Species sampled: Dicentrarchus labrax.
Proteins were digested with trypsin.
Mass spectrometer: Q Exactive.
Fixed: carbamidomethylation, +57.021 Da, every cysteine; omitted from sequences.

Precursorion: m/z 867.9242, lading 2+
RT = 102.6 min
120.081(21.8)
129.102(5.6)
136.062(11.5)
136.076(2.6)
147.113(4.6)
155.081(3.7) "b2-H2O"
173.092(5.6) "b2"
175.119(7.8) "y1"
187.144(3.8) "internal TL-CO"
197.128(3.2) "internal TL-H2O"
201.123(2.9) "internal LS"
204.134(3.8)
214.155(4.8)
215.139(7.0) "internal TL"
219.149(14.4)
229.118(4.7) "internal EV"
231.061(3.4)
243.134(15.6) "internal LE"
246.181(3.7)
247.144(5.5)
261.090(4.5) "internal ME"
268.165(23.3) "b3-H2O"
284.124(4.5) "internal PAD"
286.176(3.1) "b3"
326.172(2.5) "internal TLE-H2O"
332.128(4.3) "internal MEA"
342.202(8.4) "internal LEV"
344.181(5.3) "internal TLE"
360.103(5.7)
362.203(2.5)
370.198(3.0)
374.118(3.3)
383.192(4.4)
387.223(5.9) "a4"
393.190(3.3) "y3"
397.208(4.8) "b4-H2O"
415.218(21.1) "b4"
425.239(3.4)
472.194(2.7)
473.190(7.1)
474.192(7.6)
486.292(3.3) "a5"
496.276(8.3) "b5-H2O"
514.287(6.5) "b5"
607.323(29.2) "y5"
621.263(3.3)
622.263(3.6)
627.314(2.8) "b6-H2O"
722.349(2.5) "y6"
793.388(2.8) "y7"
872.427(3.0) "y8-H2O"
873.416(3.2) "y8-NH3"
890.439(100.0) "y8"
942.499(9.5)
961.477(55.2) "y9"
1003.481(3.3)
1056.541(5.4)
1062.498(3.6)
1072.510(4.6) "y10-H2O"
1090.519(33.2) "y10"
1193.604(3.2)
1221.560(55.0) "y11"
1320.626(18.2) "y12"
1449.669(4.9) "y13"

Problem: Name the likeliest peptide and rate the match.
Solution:
- ATLEVMEAPADTLSMR [almost certain, 99%]

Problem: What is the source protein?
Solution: L-threonine 3-dehydrogenase, mitochondrial (tdh, A0A8P4K1G0), residues 275 to 290.

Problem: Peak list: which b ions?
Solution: b2, b3, b4 and b5.

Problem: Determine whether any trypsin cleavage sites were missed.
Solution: Zero.